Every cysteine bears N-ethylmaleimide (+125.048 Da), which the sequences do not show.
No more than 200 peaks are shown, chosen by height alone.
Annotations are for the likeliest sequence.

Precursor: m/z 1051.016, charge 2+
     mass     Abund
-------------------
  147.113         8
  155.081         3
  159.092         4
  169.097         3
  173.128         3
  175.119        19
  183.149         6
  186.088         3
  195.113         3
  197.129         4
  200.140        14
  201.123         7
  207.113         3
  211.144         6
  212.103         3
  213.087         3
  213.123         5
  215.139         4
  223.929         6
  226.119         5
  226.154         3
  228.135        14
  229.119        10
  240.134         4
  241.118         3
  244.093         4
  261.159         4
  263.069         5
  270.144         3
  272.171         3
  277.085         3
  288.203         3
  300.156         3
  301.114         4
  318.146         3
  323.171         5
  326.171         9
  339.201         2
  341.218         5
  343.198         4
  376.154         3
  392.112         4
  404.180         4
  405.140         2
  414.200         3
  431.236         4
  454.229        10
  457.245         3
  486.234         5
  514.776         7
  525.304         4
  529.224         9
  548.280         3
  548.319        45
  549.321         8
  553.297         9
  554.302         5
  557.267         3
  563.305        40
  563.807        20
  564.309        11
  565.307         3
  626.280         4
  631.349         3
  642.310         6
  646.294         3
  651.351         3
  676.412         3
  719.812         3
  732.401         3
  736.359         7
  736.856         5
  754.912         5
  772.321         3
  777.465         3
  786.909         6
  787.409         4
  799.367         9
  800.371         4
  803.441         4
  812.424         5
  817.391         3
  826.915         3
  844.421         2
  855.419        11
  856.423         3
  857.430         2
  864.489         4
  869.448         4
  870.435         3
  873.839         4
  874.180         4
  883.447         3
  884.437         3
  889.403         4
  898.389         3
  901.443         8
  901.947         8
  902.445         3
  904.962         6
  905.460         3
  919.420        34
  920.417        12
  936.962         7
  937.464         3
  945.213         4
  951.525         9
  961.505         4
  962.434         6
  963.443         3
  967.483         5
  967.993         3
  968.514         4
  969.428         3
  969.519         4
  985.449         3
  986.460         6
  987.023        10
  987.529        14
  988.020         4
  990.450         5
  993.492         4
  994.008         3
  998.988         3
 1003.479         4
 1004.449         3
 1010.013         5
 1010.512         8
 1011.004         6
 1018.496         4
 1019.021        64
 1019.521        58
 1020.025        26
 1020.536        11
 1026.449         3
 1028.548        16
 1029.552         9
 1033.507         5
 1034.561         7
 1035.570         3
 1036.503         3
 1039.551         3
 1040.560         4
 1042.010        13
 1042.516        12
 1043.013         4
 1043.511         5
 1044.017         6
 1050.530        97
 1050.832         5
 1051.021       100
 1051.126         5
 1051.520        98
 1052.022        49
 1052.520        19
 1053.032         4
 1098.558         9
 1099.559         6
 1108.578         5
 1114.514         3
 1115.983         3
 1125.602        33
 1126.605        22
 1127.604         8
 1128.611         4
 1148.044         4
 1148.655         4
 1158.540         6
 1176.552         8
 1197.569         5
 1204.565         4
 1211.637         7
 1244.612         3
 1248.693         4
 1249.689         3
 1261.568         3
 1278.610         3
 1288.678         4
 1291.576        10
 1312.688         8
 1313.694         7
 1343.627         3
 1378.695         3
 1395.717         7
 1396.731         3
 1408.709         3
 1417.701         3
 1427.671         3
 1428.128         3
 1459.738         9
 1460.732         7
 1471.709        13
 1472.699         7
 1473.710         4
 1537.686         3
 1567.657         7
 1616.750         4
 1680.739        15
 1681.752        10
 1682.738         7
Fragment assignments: {"175.119": "y1", "288.203": "y2", "548.319": "y4", "676.412": "y5", "777.465": "y6", "864.489": "y7", "951.525": "y8", "1098.558": "y9", "1211.637": "y10", "1312.688": "y11", "1459.738": "y12", "786.909": "y13^2+", "844.421": "y14^2+", "901.443": "y15^2+", "936.962": "y16^2+", "993.492": "y17^2+", "229.119": "b2", "300.156": "b3", "414.200": "b4", "529.224": "b5", "642.310": "b6", "1003.479": "b9", "1034.561": "y9-64", "1248.693": "y11-64", "754.912": "y13-64^2+", "812.424": "y14-64^2+", "869.448": "y15-64^2+", "904.962": "y16-64^2+", "961.505": "y17-64^2+", "772.321": "b7-17", "986.460": "b9-17", "201.123": "a2", "1019.021": "parent-64^2+", "1042.010": "parent-18^2+", "1051.021": "parent^2+", "301.114": "internal-AND", "376.154": "internal-DIM(ox)", "549.321": "y4 isotope", "787.409": "y13^2+ isotope", "901.947": "y15^2+ isotope", "902.445": "y15^2+ 2nd isotope", "905.460": "y16-64^2+ isotope", "937.464": "y16^2+ isotope", "1019.521": "parent-64^2+ isotope", "1020.025": "parent-64^2+ 2nd isotope", "1020.536": "parent-64^2+ 3rd isotope", "1035.570": "y9-64 isotope", "1042.516": "parent-18^2+ isotope", "1043.013": "parent-18^2+ 2nd isotope", "1043.511": "parent-18^2+ 3rd isotope", "1051.520": "parent^2+ isotope", "1052.022": "parent^2+ 2nd isotope", "1052.520": "parent^2+ 3rd isotope", "1099.559": "y9 isotope", "1249.689": "y11-64 isotope", "1313.694": "y11 isotope", "1460.732": "y12 isotope"}
Candidate sequences:
- DLANDIM(ox)TLM(ox)SSTKPYLR, 99%
Mods: oxidation on M7 and oxidation on M10 | Matched intensity: 45% | Bonds covered: 16 of 17 | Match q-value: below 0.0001 | Protein: AP-3 complex subunit delta (g, P54362) | Protein positions: 147-164 | Species: Drosophila melanogaster

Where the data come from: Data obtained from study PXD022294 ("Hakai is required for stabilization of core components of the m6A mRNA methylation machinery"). Organism(s): Drosophila melanogaster. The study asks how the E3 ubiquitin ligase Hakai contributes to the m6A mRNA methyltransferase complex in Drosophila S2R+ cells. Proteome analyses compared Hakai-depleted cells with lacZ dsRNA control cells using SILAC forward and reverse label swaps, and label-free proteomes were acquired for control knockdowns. Recorded for this sample: strain: S2R+; material: cells; genotype: control knockdown (lacZ dsRNA). The digesting enzyme was trypsin. Instrument: Q Exactive Plus; fragmentation: HCD.